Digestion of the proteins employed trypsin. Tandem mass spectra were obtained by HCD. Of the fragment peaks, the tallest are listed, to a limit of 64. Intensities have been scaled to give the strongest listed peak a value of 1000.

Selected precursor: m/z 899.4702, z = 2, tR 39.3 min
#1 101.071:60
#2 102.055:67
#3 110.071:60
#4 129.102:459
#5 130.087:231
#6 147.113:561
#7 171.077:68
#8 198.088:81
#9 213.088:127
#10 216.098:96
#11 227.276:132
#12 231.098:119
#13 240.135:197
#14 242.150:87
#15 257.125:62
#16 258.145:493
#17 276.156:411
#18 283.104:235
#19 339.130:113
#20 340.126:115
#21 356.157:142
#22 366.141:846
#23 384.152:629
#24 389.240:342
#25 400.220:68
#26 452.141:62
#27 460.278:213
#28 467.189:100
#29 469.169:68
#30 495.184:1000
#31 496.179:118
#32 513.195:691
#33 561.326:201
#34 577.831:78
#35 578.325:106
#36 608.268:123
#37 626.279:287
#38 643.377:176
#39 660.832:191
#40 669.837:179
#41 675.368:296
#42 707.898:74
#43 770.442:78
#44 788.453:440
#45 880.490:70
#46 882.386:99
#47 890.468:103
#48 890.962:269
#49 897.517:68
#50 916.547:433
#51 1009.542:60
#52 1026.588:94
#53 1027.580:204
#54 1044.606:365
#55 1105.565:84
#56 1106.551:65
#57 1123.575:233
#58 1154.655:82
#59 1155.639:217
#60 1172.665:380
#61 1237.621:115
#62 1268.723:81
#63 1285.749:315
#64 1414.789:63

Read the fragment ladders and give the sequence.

Precursor (2+) at m/z 899.4702: neutral mass 1796.926 Da.

For the y series, read from the C-terminus and start from water plus a proton (19.018):
y1 147.113: +128.095 = K
y2 276.156: +129.043 = E
y3 389.240: +113.084 = L/I
y4 460.278: +71.038 = A
y5 561.326: +101.048 = T
y6 675.368: +114.042 = N
y7 788.453: +113.085 = L/I
y8 916.547: +128.094 = K
y9 1044.606: +128.059 = Q
y10 1172.665: +128.059 = Q
y11 1285.749: +113.084 = L/I
y12 1414.789: +129.040 = E
From the last y ion to the intact peptide (MH+): 383.14 = a gap (residues unknown)

Reading from the N-terminal end, the b series starts at a proton (1.007):
b? 283.104: +282.097 = a gap (residues unknown)
b? 384.152: +101.048 = T
b? 513.195: +129.043 = E
b? 626.279: +113.084 = L/I
b? 1123.575: +497.296 = a gap (residues unknown)
b? 1237.621: +114.046 = N

These steps get as far as [282.097]TELQQKLNTALEK, leaving the gaps open. Read L as L or I.

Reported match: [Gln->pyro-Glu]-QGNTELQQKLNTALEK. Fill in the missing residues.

[Gln->pyro-Glu]-QGN accounts for the 282.097 gap (calc. 282.096).
Peptide mass: 1796.927 Da (calculated).

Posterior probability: 0.99
Fragment ions: 147.11 [y1]; 276.16 [y2]; 389.24 [y3]; 460.28 [y4]; 561.33 [y5]; 675.37 [y6]; 788.45 [y7]; 916.55 [y8]; 1044.61 [y9]; 1172.67 [y10]; 1285.75 [y11]; 643.38 [y11(2+)]; 1414.79 [y12]; 707.90 [y12(2+)]; 283.10 [b3]; 384.15 [b4]; 513.20 [b5]; 626.28 [b6]; 1123.58 [b10]; 1237.62 [b11]; 669.84 [b12(2+)]; 129.10 [y1-H2O]; 130.09 [y1-NH3]; 258.15 [y2-H2O]; 770.44 [y7-H2O]; 1026.59 [y9-H2O]; 1027.58 [y9-NH3]; 1154.66 [y10-H2O]; 1155.64 [y10-NH3]; 577.83 [y10-H2O(2+)]; 578.33 [y10-NH3(2+)]; 1268.72 [y11-NH3]; 366.14 [b4-H2O]; 495.18 [b5-H2O]; 608.27 [b6-H2O]; 1105.57 [b10-H2O]; 1106.55 [b10-NH3]; 660.83 [b12-H2O(2+)]; 356.16 [a4]; 890.47 [prec-H2O(2+)]; 890.96 [prec-NH3(2+)]; 198.09 [internal-NT-H2O]; 213.09 [internal-TE-H2O]; 216.10 [internal-NT]; 231.10 [internal-TE]; 242.15 [internal-LQ]; 257.13 [internal-QQ]; 400.22 [internal-LNTA]; 101.07 [Imm-Q]; 102.06 [Imm-E]